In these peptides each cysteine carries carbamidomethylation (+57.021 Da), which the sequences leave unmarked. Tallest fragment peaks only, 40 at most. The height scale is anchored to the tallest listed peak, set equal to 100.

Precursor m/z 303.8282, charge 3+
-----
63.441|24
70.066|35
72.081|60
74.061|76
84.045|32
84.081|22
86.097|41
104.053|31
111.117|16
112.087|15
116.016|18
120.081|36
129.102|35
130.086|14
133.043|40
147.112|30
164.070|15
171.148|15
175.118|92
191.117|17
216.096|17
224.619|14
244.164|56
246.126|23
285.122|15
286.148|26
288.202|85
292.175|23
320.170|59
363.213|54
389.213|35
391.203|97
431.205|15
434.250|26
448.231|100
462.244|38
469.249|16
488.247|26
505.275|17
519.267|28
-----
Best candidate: RYAACIR
Reliability: 99%
Alternatives: none
Molecular formula: C38H64N14O10S; Theoretical neutral mass: 908.4651 Da; Precursor mass error: -2.5 ppm; Matched intensity: 51%; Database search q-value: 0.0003
Peak labels: y1 at 175.118; y2 at 288.202; y3 at 448.231; y3^2 at 224.619; y4 at 519.267; b2 at 320.170; b3 at 391.203; b4 at 462.244; y3-NH3 at 431.205; a2 at 292.175; a3 at 363.213; a4 at 434.250; immonium L/I at 86.097; immonium R-NH3 at 112.087; immonium C(cam) at 133.043

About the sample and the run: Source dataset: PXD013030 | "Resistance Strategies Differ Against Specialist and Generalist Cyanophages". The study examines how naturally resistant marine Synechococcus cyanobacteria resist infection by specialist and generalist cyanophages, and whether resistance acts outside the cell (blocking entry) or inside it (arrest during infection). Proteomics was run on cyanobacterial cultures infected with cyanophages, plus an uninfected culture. Proteins extracted in 2% SDC with sonication, reduced, alkylated and digested twice with trypsin, desalted on C18 tips; label-free reverse-phase nanoLC (180 min gradient) on a Q Exactive Plus, positive mode, top-10 HCD. Conditions of this sample: organism: Synechococcus; treatment: cyanophage infection. enzyme=trypsin. Ion dissociation was performed by HCD.